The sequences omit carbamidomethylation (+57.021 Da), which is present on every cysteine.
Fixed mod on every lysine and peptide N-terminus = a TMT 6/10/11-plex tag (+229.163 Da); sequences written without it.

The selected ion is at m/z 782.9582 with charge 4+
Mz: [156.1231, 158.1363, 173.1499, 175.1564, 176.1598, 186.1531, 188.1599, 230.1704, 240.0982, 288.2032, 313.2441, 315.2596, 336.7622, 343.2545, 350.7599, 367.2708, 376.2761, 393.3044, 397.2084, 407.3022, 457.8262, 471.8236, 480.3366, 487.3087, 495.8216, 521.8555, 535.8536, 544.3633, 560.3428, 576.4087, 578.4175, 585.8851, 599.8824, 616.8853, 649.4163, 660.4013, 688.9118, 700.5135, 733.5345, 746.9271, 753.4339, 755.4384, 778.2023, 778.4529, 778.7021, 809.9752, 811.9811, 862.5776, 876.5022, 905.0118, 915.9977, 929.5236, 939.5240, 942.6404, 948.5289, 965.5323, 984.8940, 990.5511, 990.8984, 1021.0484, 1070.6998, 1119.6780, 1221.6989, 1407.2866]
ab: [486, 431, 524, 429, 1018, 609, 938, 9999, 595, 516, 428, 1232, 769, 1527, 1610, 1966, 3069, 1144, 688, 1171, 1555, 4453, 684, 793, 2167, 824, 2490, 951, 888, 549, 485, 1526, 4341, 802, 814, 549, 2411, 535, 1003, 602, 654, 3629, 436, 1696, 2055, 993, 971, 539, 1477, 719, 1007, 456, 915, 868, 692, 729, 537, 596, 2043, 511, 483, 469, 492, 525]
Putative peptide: unidentified

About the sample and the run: Sampled organism(s): Mus musculus. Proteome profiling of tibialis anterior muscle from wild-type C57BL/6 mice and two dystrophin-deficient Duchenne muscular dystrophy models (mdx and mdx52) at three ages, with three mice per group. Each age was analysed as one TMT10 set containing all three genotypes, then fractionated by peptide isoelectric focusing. The sample: strain: C57BL/6 background; material: tibialis anterior muscle; health: mixed: healthy and Duchenne muscular dystrophy models; time: 16 weeks of age; multiplexed genotypes: wild type, mdx, mdx52 (3 mice each); fraction: IEF fraction 47. Protease used: trypsin. Instrument = Q Exactive; fragmentation = HCD.